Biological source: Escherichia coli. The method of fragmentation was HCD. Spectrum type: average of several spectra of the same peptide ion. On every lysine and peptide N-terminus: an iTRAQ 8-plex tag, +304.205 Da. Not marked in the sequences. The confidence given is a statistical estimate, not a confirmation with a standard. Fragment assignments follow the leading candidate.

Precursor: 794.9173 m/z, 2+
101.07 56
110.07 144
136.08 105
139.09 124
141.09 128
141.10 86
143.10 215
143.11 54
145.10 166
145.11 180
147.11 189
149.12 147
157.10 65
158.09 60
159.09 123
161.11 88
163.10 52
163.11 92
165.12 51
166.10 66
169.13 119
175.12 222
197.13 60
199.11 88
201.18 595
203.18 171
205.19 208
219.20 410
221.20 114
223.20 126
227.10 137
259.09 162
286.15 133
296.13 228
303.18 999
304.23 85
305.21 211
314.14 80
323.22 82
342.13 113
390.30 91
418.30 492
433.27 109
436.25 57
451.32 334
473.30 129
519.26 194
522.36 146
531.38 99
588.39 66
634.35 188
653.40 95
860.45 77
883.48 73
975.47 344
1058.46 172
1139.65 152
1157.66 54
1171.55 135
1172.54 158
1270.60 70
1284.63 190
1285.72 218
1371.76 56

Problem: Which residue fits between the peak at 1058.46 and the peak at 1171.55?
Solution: The gap equals 113.09 and corresponds to leucine or isoleucine (L/I), which has a residue mass of 113.08.

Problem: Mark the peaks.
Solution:
* 175.12 = y1 +R
* 303.18 = y2 +Q
* 519.26 = y4 +TD
* 1058.46 = y9
* 1171.55 = y10 +I
* 418.30 = b1 +L
* 531.38 = b2 +I
* 158.09 = y1-17
* 286.15 = y2-17
* 390.30 = a1
* 101.07 = Imm-Q
* 136.08 = Imm-Y
* 305.21 = cleaved tag
* 1172.54 = y10+i

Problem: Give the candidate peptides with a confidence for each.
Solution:
  LIGGYFDTDQR (confidence 99%)

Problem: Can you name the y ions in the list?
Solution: y1, y2, y4, y9 and y10.

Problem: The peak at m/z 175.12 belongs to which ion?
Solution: You are looking at y1 at m/z 175.12, which corresponds to the last residue (R), charge 1+.

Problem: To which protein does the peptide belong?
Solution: Sialic acid transporter NanT (nanT, P41036), residues 390 to 400.

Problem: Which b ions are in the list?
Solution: b1 and b2.